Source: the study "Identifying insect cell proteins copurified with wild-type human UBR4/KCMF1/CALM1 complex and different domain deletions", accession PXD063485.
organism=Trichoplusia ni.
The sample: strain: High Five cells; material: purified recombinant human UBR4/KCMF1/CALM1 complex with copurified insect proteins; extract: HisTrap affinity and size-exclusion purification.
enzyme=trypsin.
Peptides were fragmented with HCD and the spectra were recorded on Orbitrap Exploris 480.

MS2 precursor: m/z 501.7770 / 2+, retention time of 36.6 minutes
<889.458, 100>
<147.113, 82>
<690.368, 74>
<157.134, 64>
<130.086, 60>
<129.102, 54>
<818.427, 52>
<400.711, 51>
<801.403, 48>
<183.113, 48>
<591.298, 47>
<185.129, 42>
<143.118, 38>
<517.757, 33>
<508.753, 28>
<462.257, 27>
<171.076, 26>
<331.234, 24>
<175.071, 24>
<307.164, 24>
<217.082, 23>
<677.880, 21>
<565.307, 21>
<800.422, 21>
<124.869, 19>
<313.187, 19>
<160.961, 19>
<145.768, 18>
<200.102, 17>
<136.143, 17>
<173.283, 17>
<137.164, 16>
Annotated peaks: 147.11 -> y1 +K; 462.26 -> y4 +DVT; 591.30 -> y5 +E; 690.37 -> y6 +V; 818.43 -> y7 +Q; 889.46 -> y8 +A; 185.13 -> b2 +IA; 313.19 -> b3 +Q; 129.10 -> y1-H2O; 130.09 -> y1-NH3; 800.42 -> y7-H2O; 801.40 -> y7-NH3; 400.71 -> y7-H2O(2+); 157.13 -> a2; 200.10 -> int(AQ)
Possible identities:
#1 IAQVEDVTK | 99%
PTMs: none; Error: +0.1 ppm; Species: Trichoplusia ni; Neutral mass: 1001.539 Da